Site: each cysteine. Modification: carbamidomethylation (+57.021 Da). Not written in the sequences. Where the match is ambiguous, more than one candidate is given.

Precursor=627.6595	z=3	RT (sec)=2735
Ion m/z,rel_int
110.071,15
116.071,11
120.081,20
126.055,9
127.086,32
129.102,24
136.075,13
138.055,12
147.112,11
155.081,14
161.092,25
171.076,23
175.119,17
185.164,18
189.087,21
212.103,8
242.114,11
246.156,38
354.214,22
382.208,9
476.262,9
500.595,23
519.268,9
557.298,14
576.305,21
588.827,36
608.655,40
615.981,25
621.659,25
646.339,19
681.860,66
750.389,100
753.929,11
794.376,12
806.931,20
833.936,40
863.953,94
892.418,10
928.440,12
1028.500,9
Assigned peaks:
110.071  imm. H
120.081  imm. F
127.086  a2
155.081  b2
175.119  y1
212.103  b3
354.214  a5
382.208  b5
519.268  b6
557.298  y16+++
576.305  y17+++
588.827  y11++
608.655  y18+++
621.659  precursor-H2O+++
646.339  y12++
681.860  y13++
750.389  y14++
794.376  y8
806.931  y15++
863.953  y17++
Best candidate: GPGGLHADLLRGDSFVGGR - 0.99
Mods: none | Elemental formula: C81H129N27O25 | Calculated mass: 1879.9653 Da | Precursor error: -4.6 ppm | Protein's organism: Mus musculus | Neutral mass: 1879.957 Da | Peptide ends: one end was not made by the enzyme | Stretches of unproven order: L9-R11, G12-G18

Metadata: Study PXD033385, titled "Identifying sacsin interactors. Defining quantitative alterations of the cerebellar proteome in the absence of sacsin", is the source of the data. The study covers Homo sapiens and Mus musculus. Sample details: strain: C57BL/6; material: cerebellum; genotype: wild type; extract: whole tissue lysate (8 M urea); method: Orbitrap Exploris 480. Proteins were proteolysed with trypsin. Ions fragmented via HCD.